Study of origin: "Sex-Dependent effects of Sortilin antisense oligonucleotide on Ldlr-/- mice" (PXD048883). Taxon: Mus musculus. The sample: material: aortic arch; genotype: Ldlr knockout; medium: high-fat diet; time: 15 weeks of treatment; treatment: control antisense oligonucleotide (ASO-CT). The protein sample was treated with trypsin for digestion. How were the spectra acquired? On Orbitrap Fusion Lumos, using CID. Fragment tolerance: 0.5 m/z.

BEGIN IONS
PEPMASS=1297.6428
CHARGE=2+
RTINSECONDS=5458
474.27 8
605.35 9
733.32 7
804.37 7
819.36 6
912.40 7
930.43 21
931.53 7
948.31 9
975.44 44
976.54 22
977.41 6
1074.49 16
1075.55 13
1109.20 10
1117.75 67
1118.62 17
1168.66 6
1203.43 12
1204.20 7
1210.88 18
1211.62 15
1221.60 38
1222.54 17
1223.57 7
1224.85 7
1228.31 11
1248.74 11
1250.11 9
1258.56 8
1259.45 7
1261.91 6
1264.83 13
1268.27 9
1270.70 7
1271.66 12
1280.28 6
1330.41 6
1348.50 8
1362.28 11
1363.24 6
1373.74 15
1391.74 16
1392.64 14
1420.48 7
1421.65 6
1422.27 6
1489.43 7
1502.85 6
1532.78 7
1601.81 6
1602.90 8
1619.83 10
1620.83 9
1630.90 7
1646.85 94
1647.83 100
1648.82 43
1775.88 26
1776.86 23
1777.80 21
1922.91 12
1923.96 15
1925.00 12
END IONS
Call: SSWPLTFEPSAGIFVGNAGAMGLER
ID confidence: high, 99%
Modified residues: none
Calculated monoisotopic mass: 2593.2635 Da
Precursor mass error: +2.9 ppm
Matched intensity: 67%
Cleavages seen: 13 of 24
Source protein: Collagen alpha-1(XV) chain (Col15a1, O35206)
Position in protein: 190-214
Taxon: Mus musculus
Neutral mass: 2593.271 Da
Peak identities:
mz,ion
1647.83,y17 M+1
1646.85,y17
1117.75,y22++
975.44,y10
1221.60,y12
1775.88,y18
1776.86,y18 M+1
976.54,y10 M+1
930.43,b8-H2O
1210.88,y23++
1222.54,y12 M+1
1391.74,y14
1074.49,y11
1923.96,y19 M+1
1373.74,b13 or y14-H2O
1392.64,y14 M+1
1075.55,y11 M+1
1922.91,y19
1203.43,b11
1619.83,b15
1620.83,b15 M+1
948.31,b8
605.35,y5
474.27,y4
804.37,y8
1532.78,y16-NH3
931.53,b8-H2O M+1
733.32,y7
1502.85,b14-H2O
1601.81,b15-H2O
819.36,b7